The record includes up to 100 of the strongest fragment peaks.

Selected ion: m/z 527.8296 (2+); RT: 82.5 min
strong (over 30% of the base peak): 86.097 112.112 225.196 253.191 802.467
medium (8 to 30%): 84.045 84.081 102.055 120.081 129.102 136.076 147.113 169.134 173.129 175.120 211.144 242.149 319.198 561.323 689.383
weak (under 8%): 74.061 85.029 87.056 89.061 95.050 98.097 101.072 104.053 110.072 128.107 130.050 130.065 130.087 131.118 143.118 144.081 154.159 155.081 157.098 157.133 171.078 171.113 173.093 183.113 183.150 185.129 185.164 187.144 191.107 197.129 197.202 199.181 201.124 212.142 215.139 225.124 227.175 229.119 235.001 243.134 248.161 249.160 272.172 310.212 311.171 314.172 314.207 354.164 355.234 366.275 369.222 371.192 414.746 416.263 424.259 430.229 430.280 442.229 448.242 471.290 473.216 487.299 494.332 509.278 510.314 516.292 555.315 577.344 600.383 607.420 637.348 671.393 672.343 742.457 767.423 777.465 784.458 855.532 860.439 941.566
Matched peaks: none made
Top hit: not identified
Measured neutral mass: 1053.645 Da

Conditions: The study covers Homo sapiens and Mus musculus. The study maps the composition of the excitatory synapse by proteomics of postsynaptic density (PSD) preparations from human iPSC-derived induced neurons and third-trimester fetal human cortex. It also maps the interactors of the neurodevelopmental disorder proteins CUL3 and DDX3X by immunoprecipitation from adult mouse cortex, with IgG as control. Recorded for this sample: strain: hiPSC-derived induced neurons; material: induced neurons; time: 3 weeks; extract: postsynaptic density fraction. Cleaved with trypsin. Fragmentation was carried out by HCD, with Q Exactive as the instrument.